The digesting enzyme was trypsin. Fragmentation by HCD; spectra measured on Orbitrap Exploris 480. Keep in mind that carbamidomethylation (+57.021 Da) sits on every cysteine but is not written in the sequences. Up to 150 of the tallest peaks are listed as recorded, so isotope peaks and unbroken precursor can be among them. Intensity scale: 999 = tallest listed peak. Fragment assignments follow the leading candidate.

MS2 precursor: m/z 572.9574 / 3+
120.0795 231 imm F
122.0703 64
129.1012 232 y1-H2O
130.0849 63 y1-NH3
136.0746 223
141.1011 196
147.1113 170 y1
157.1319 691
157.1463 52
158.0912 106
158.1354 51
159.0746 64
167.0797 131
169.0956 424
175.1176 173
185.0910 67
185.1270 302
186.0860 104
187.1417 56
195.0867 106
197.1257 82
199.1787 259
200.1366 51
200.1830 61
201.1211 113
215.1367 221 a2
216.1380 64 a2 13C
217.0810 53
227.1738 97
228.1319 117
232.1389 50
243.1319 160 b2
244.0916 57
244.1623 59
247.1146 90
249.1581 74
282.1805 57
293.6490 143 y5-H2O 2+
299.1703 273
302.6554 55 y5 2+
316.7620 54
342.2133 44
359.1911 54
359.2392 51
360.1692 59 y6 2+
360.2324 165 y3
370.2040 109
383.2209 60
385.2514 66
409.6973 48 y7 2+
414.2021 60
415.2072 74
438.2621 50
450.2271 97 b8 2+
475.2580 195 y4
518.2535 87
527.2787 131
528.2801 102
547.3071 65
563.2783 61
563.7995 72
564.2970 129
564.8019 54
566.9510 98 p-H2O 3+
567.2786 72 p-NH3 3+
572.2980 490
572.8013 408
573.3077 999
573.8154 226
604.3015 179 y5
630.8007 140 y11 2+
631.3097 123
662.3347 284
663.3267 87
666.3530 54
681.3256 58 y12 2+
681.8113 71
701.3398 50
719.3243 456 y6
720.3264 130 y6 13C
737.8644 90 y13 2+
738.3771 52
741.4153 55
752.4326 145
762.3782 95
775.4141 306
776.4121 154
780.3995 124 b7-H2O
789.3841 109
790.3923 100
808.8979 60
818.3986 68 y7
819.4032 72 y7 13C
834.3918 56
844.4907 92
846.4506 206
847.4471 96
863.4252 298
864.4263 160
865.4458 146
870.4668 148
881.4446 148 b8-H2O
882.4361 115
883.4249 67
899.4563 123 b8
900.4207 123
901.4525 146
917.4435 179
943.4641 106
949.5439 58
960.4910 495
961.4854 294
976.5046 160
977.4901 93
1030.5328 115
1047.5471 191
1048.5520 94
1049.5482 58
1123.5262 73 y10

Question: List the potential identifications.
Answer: ELLTHGFTVDEN(+0.98)GRK
Posterior probability: 99%